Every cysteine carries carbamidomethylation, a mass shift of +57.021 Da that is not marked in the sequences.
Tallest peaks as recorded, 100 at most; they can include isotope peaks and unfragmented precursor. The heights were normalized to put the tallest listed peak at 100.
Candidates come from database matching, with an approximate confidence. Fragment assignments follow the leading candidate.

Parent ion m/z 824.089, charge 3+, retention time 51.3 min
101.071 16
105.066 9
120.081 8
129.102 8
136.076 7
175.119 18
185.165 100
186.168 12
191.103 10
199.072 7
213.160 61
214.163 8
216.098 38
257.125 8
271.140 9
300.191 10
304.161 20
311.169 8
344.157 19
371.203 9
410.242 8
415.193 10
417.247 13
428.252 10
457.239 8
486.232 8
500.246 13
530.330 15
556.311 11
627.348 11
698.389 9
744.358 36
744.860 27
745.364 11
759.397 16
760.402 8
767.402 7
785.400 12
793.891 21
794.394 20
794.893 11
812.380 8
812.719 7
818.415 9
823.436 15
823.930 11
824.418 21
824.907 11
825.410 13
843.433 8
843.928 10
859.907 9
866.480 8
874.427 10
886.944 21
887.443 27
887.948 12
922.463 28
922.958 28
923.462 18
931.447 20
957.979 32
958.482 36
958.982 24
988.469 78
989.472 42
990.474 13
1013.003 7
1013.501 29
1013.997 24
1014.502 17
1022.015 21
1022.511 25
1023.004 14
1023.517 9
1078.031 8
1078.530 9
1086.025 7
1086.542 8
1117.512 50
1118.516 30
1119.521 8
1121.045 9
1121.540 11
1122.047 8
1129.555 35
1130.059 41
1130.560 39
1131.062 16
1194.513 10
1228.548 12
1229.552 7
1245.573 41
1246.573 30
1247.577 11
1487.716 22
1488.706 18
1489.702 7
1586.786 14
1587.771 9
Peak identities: 417.247 [y3 +ERI] | 530.330 [y4 +I] | 988.469 [y8] | 1487.716 [y13] | 744.358 [y13^2+] | 1586.786 [y14 +V] | 793.891 [y14^2+] | 843.433 [y15^2+ +V] | 886.944 [y16^2+ +S] | 922.463 [y17^2+ +A] | 957.979 [y18^2+ +A] | 1022.015 [y19^2+ +Q] | 1086.025 [y20^2+ +Q] | 1129.555 [y21^2+ +S] | 213.160 [b2 +VL] | 300.191 [b3 +S] | 428.252 [b4 +Q] | 556.311 [b5 +Q] | 627.348 [b6 +A] | 698.389 [b7 +A] | 785.400 [b8 +S] | 371.203 [y6-NH3^2+] | 486.232 [y8-NH3^2+] | 1013.003 [y19-H2O^2+] | 1013.501 [y19-NH3^2+] | 1121.045 [y21-NH3^2+] | 410.242 [b4-H2O] | 767.402 [b8-H2O] | 866.480 [b9-H2O] | 185.165 [a2] | 818.415 [precursor-NH3^3+] | 216.098 [SQ internal] | 271.140 [QAA internal] | 344.157 [SQQ internal] | 415.193 [SQQA internal] | 457.239 [LSQQ internal] | 101.071 [imm. Q] | 186.168 [a2 M+1] | 214.163 [b2 M+1] | 744.860 [y13^2+ M+1] | 745.364 [y13^2+ M+2] | 794.394 [y14^2+ M+1] | 794.893 [y14^2+ M+2] | 843.928 [y15^2+ M+1] | 887.443 [y16^2+ M+1] | 887.948 [y16^2+ M+2] | 922.958 [y17^2+ M+1] | 923.462 [y17^2+ M+2] | 958.482 [y18^2+ M+1] | 958.982 [y18^2+ M+2] | 989.472 [y8 M+1] | 990.474 [y8 M+2] | 1013.997 [y19-NH3^2+ M+1] | 1014.502 [y19-NH3^2+ M+2] | 1022.511 [y19^2+ M+1] | 1023.004 [y19^2+ M+2] | 1121.540 [y21-NH3^2+ M+1] | 1122.047 [y21-NH3^2+ M+2] | 1130.059 [y21^2+ M+1] | 1130.560 [y21^2+ M+2] | 1131.062 [y21^2+ M+3]
Top candidate: VLSQQAASVVKQEGGDN[+0.9840]DLIERI
Probability correct: 0.45
Runners-up: VLSQQAASVVKQ[+0.9840]EGGDNDLIERI (0.45)
The doubt is over which residue is modified.
Organism: Homo sapiens
Measured neutral mass: 2469.245 Da

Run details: Organism of origin: Homo sapiens. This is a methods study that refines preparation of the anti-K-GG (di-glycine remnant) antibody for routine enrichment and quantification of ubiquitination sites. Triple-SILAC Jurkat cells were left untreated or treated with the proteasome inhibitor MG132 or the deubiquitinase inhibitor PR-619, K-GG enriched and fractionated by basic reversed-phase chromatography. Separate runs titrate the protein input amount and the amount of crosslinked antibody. The sample: extract: K-GG peptide immunoprecipitation; dose: 15 mg protein input. Fragment ions were generated by HCD.